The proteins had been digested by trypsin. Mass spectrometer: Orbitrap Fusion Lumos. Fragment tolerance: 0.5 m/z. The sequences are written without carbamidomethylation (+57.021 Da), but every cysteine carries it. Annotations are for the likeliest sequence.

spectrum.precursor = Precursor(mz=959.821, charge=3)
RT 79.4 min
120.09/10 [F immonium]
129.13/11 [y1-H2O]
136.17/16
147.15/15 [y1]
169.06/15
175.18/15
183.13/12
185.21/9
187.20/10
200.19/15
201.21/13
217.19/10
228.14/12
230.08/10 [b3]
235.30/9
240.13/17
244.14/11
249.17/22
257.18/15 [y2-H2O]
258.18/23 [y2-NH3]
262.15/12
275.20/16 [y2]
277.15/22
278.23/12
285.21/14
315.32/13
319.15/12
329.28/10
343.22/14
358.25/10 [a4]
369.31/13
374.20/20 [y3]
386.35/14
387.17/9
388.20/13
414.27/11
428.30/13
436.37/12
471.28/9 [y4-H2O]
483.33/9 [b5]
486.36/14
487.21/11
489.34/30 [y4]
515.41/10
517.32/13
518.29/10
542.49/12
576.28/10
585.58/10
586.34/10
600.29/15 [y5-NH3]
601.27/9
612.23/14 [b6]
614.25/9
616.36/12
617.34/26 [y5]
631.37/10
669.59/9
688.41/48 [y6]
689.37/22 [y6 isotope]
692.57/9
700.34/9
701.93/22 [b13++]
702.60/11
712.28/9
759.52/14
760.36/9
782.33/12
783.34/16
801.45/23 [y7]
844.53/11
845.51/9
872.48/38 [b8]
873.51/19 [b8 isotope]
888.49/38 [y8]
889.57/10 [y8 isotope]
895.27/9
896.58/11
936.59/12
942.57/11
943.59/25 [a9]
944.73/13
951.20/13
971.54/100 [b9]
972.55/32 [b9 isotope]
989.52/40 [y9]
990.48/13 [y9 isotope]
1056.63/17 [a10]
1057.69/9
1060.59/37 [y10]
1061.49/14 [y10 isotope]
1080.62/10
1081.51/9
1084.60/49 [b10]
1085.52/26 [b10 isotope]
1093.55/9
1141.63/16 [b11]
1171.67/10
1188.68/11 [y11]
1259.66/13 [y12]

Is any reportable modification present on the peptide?
Yes, the peptide is modified: oxidation on M13.

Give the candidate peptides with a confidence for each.
TGARPEFLVIGNM[+15.9949]SEAQATSLAQDVQK
Confidence in the match: 0.99

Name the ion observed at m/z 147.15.
m/z 147.15 corresponds to y1, i.e. the last residue (K), charge 1+.

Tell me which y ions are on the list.
y1, y2, y3, y4, y5, y6, y7, y8, y9, y10, y11 and y12.

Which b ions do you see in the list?
b3, b5, b6, b8, b9, b10, b11 and b13.

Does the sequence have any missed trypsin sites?
No site was missed.